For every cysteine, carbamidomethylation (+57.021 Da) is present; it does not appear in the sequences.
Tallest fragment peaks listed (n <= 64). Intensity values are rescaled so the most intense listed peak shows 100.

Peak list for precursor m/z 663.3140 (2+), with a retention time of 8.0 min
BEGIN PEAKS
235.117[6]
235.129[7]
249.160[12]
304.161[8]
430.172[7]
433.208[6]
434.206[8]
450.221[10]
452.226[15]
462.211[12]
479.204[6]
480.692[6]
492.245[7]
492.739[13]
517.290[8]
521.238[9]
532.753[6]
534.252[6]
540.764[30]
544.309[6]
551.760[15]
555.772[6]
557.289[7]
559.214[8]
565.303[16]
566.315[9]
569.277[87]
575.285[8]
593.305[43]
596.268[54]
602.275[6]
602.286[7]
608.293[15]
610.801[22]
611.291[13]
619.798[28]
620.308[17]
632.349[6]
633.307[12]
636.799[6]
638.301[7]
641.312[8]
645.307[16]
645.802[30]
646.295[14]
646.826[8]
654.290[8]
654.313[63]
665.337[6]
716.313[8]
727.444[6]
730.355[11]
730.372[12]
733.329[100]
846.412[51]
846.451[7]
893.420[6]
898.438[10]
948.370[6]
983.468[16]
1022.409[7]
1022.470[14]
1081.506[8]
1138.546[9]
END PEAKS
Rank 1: STGPHLHYEER
Reliability: secure, 99%
Modified residues: none
Theoretical neutral mass: 1324.6160 Da
Error: -1.9 ppm
Matched intensity: 61%
Bond coverage: 9 of 10
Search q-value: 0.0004
Neutral mass: 1324.613 Da
Matched peaks:
304.16	y2
433.21	y3
596.27	y4
733.33	y5
846.41	y6
983.47	y7
492.25	y7²⁺
540.76	y8²⁺
569.28	y9²⁺
619.80	y10²⁺
593.31	b6
730.36	b7
893.42	b8
1022.47	b9
716.31	y5-NH3
610.80	y10-H2O²⁺
611.29	y10-NH3²⁺
462.21	b5-H2O
575.29	b6-H2O
654.31	p-H2O²⁺
235.12	int. PH
430.17	int. HYE
559.21	int. HYEE

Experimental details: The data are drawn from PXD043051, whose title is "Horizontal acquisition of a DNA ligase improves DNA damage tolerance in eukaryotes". Organism of origin: Adineta vaga. Conditions of this sample: material: whole animal soluble protein extract. Enzyme used for proteolysis: trypsin. Instrument of acquisition: timsTOF Pro.